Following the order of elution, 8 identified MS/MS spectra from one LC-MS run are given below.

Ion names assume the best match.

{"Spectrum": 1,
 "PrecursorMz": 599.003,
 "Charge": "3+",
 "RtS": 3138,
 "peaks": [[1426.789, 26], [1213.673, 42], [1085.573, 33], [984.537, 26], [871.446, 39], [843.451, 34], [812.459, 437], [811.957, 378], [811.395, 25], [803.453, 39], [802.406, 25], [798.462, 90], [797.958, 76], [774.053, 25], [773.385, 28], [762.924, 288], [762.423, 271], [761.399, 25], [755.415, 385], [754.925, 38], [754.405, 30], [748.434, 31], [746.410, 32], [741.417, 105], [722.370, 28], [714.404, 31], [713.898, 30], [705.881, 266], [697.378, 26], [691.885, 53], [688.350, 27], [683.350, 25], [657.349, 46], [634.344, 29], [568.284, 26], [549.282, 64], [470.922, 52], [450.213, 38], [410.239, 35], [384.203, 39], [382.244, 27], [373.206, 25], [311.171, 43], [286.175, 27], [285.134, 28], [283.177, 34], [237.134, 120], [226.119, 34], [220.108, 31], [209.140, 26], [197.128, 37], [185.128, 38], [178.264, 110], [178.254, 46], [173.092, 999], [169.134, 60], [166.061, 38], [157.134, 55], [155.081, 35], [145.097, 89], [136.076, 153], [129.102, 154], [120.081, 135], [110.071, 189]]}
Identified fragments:
155.081 → y2-18
169.134 → a2
173.092 → y2
197.128 → b2
283.177 → a4
286.175 → y3
311.171 → b4
382.244 → a5
410.239 → b5
705.881 → b14(2+)
746.410 → b15-18(2+)
755.415 → b15(2+)
762.423 → y15-18(2+)
762.924 → y15-18(2+) iso1
811.957 → b16(2+)
812.459 → b16(2+) iso1
843.451 → y8
Candidate: VPGGVKTIEANGRMVIPG (prob. 90%)
Formula: C78H135N23O23S | Intensity explained: 58% | Protein's organism: Homo sapiens | Residues the ladder does not order: V1-P2, K6-A10, N11-M14, P17-G18

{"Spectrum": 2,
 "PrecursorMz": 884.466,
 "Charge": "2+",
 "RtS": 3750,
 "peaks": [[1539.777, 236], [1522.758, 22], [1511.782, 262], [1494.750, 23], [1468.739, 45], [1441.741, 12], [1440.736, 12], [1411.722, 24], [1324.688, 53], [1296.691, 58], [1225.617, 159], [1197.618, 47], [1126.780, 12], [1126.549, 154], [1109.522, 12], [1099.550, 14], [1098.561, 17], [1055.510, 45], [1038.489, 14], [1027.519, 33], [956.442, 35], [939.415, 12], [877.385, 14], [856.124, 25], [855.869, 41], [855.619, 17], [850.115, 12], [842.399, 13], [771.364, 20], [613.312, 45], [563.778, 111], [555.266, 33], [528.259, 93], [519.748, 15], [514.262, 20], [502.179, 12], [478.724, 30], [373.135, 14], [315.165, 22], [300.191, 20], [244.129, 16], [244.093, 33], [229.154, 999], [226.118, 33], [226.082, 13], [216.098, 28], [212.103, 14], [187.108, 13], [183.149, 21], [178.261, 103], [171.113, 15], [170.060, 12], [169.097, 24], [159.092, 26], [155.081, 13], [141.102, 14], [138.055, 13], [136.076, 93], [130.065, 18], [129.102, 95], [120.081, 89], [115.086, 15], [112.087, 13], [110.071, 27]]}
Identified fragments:
112.087 → R-17 immonium
141.102 → int. AP-28
169.097 → int. AP
171.113 → int. VA
187.108 → int. VS
216.098 → a2
226.082 → b2-18
226.118 → int. GAP
229.154 → y2
244.093 → b2
244.129 → int. VSG
300.191 → y3
315.165 → int. VSGA
373.135 → b3
478.724 → b8(2+)
502.179 → b4
519.748 → b9-17(2+)
528.259 → b9(2+)
555.266 → b10-17(2+)
563.778 → b10(2+)
613.312 → b11(2+)
771.364 → b6
842.399 → b7
939.415 → b8-17
956.442 → b8
1027.519 → a9
1038.489 → b9-17
1055.510 → b9
1098.561 → a10
1109.522 → b10-17
1126.549 → b10
1197.618 → a11
1225.617 → b11
1296.691 → a12
1324.688 → b12
1411.722 → b13
1440.736 → a14
1441.741 → a14 iso1
1468.739 → b14
1511.782 → a15
1522.758 → b15-17
1539.777 → b15
Candidate: NEEEIRANVAVVSGAPL (prob. 99%)
Formula: C75H126N22O27 | Intensity explained: 80% | Protein's organism: Homo sapiens | Residues the ladder does not order: N1-E2, I5-R6, P16-L17

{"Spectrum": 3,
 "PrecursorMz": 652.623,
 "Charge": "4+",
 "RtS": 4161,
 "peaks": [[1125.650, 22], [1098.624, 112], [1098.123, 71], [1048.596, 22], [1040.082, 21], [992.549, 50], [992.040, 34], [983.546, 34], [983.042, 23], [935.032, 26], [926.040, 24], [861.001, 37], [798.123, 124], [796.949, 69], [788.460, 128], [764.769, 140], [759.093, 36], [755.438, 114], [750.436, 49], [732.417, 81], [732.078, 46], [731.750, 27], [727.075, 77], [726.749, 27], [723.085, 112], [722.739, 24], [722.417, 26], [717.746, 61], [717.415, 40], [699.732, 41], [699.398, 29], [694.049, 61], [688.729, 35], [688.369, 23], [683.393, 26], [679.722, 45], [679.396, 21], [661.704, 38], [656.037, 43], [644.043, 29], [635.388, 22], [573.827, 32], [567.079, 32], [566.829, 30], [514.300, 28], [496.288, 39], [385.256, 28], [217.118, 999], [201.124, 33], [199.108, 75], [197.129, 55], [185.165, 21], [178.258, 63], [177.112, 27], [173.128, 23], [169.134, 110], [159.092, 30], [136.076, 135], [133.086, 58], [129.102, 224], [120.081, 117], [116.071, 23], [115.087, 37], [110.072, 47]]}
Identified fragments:
120.081 → b3-18(2+)
159.092 → W immonium
169.134 → int. VP-28
197.129 → int. VP
199.108 → y2-18
217.118 → y2
385.256 → b4
496.288 → b5-18
514.300 → b5
661.704 → b17(3+)
699.398 → b18(3+)
699.732 → b18(3+) iso1
722.417 → y7-18
732.417 → b13(2+)
764.769 → b20(3+)
796.949 → b14(2+)
861.001 → b15(2+)
983.042 → b17-18(2+)
983.546 → b17-17(2+)
992.040 → b17(2+)
992.549 → b17(2+) iso1
1040.082 → b18-17(2+)
1048.596 → b18(2+)
1098.123 → b19(2+)
1098.624 → b19(2+) iso1
Candidate: KAGKEPGLQIWRVEKFDLVPVPT (prob. 90%)
Formula: C122H195N31O32 | Intensity explained: 53% | Protein's organism: Homo sapiens | Residues the ladder does not order: K1-K4, P6-V13, F16-D17, P22-T23

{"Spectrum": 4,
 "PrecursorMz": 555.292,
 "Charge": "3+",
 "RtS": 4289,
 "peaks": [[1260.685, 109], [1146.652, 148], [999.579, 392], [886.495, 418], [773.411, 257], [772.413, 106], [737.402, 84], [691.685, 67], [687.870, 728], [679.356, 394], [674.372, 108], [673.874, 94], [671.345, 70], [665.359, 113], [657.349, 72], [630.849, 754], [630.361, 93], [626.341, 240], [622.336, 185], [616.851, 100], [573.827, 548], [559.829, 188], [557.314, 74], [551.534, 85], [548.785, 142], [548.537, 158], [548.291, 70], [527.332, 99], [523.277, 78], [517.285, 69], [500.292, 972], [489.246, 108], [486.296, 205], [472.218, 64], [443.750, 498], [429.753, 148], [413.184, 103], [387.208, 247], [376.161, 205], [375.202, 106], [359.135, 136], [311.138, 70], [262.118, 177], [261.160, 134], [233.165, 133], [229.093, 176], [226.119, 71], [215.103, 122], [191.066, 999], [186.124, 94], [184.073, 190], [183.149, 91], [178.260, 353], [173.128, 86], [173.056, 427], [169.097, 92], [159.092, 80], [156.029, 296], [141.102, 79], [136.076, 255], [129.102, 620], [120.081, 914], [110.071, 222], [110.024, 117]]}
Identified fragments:
110.071 → H immonium
120.081 → F immonium
173.056 → y2-18
191.066 → y2
215.103 → int. VD
229.093 → int. NN
233.165 → int. FI-28
261.160 → int. FI
262.118 → int. NF
375.202 → int. LFN
376.161 → int. FNN
387.208 → b6(2+)
443.750 → b7(2+)
489.246 → int. LFNN
500.292 → b8(2+)
573.827 → b9(2+)
622.336 → b10-17(2+)
626.341 → b5
630.849 → b10(2+)
679.356 → b11-17(2+)
687.870 → b11(2+)
737.402 → b12(2+)
773.411 → b6
886.495 → b7
999.579 → b8
1146.652 → b9
1260.685 → b10
Candidate: KVNFHFILFNNVDG (prob. 99%)
Formula: C79H114N20O20 | Intensity explained: 66% | Protein's organism: Homo sapiens | Residues the ladder does not order: K1-H5, D13-G14

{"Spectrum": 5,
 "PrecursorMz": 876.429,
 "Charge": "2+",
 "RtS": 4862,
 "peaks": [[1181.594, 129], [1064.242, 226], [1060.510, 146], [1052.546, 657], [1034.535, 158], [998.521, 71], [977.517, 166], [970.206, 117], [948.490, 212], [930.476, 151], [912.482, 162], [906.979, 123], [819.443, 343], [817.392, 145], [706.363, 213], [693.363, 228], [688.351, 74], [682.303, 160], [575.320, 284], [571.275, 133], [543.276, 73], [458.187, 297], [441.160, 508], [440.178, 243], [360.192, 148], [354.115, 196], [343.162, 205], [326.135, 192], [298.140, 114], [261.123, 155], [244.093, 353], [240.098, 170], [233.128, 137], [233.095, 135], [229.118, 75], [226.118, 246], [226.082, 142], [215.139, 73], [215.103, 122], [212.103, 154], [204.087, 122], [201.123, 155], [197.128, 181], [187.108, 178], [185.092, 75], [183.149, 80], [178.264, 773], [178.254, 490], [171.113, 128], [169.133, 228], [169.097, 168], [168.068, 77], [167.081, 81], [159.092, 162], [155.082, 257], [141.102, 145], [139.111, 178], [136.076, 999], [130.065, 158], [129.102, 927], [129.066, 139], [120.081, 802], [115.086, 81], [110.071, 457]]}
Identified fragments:
136.076 → Y immonium
226.082 → b2-18
244.093 → b2
326.135 → b3-17
343.162 → b3
360.192 → int. PYV
440.178 → b4-18
441.160 → b4-17
458.187 → b4
543.276 → a5
571.275 → b5
575.320 → int. PYVSK
682.303 → b6-18
693.363 → y7
706.363 → int. PYVSKM
1034.535 → y10-18
1052.546 → y10
1181.594 → y11
Candidate: QDVDIEPYVSKMLGTG (prob. 90%)
Formula: C76H122N18O27S | Intensity explained: 35% | Residues the ladder does not order: Q1-D2, P7-V9, S10-G16

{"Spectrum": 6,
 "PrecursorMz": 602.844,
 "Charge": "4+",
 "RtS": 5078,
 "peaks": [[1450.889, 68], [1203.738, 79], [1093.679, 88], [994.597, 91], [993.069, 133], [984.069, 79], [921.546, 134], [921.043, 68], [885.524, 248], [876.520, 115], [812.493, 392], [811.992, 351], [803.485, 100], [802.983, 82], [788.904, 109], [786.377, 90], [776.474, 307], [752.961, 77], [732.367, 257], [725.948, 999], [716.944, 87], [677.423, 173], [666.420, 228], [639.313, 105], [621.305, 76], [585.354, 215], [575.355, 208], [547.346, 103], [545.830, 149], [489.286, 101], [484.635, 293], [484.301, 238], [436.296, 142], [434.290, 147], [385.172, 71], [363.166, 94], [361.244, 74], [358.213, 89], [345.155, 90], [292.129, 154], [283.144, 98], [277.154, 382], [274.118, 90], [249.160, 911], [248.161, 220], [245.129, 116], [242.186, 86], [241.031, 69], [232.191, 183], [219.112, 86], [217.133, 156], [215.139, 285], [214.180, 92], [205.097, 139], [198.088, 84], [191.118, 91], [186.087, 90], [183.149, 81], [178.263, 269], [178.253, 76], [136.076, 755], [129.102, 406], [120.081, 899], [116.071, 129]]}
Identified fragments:
116.071 → y2-17(2+)
120.081 → F immonium
136.076 → Y immonium
191.118 → int. AF-28
205.097 → int. FG
217.133 → int. PF-28
219.112 → int. AF
242.186 → int. LK
245.129 → int. PF
248.161 → y2
249.160 → a2
274.118 → int. FGS-18
277.154 → b2
292.129 → int. FGS
358.213 → int. PFL
361.244 → y3
363.166 → int. FGSA
484.301 → y12(3+)
484.635 → y12(3+) iso1
547.346 → y9(2+)
621.305 → b6-18
639.313 → b6
677.423 → y11(2+)
716.944 → y12-18(2+)
725.948 → y12(2+)
776.474 → y13(2+)
786.377 → b7
802.983 → y14-18(2+)
803.485 → y14-18(2+) iso1
811.992 → y14(2+)
812.493 → y14(2+) iso1
876.520 → y15-18(2+)
885.524 → y15(2+)
921.043 → y16(2+)
921.546 → y16(2+) iso1
984.069 → y18-18(2+)
993.069 → y18(2+)
1093.679 → y9
1450.889 → y12
Candidate: LYFGSAFATPFLVVRHQLLKT (prob. 99%)
Formula: C117H178N28O27 | Intensity explained: 70% | Protein's organism: Homo sapiens | Residues the ladder does not order: L1-Y2, G4-S5, F11-L12, V13-L18, K20-T21

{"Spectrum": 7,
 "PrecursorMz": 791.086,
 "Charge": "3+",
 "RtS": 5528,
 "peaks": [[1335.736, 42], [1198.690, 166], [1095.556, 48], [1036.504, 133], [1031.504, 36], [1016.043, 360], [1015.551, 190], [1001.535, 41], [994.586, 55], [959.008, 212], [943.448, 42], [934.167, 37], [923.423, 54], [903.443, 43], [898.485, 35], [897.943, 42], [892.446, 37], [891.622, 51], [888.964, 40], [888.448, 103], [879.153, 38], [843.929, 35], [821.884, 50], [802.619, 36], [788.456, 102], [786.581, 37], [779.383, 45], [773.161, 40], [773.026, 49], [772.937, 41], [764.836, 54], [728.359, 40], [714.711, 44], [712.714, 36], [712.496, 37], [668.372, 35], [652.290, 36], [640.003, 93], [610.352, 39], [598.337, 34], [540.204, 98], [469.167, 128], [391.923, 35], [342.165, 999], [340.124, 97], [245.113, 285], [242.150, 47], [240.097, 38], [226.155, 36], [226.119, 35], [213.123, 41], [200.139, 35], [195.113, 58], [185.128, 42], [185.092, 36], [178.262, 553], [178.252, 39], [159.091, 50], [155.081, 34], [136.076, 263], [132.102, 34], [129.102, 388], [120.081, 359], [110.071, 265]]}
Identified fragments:
110.071 → H immonium
120.081 → F immonium
195.113 → int. PP
245.113 → y2
340.124 → b3
342.165 → y3
469.167 → b4
540.204 → b5
668.372 → y11(2+)
772.937 → y13-17(2+)
843.929 → b15-18(2+)
923.423 → b9
959.008 → b17(2+)
1015.551 → b18(2+)
1036.504 → b10
1198.690 → y10
1335.736 → y11
Candidate: SDHEAVNGILHFIDRVLLPPE (prob. 90%)
Formula: C107H167N29O32 | Intensity explained: 48% | Protein's organism: Homo sapiens | Residues the ladder does not order: S1-H3, V6-I9, F12-L17, P20-E21

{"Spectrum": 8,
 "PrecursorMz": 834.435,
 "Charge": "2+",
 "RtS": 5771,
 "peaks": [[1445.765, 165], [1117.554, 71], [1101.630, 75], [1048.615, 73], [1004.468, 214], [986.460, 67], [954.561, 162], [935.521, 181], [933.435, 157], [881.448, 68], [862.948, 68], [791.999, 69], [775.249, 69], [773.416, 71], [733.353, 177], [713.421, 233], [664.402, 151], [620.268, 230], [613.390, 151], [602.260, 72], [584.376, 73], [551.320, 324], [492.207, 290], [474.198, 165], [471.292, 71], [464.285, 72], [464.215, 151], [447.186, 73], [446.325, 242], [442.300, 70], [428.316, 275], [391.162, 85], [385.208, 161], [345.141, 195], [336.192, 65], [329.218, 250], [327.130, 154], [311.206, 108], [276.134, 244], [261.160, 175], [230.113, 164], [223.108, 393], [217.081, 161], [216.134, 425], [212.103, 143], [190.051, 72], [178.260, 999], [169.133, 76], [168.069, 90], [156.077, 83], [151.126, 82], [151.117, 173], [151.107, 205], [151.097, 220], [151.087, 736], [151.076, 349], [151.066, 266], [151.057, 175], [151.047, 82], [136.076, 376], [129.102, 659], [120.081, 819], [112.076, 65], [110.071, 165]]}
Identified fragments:
120.081 → F immonium
212.103 → b3-18
223.108 → y2
230.113 → b3
311.206 → int. ISK-18
327.130 → b4-18
329.218 → int. ISK
336.192 → y3
345.141 → b4
385.208 → int. IEAA
391.162 → int. DFQ
442.300 → int. ISKI
464.215 → a5
464.285 → y4
474.198 → b5-18
492.207 → b5
551.320 → y5
602.260 → b6-18
620.268 → b6
664.402 → y6
733.353 → b7
933.435 → b9
935.521 → y9
986.460 → b10-18
1004.468 → b10
1117.554 → b11
1445.765 → b14
Candidate: GATDFQIEAAISKIFG (prob. 99%)
Formula: C76H118N18O24 | Intensity explained: 40% | Protein's organism: Homo sapiens | Residues the ladder does not order: G1-T3, E8-A9, F15-G16

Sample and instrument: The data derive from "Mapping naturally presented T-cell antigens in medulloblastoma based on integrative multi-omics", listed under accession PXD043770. Taxonomy: Homo sapiens. Experimental condition: material: brain tumor tissue; clinical group: medulloblastoma; extract: HLA class II immunoprecipitation (Tü39 and L243). The experiment did not involve protease digestion of the sample. The measurements used Orbitrap Fusion Lumos as the mass spectrometer and HCD for fragmentation.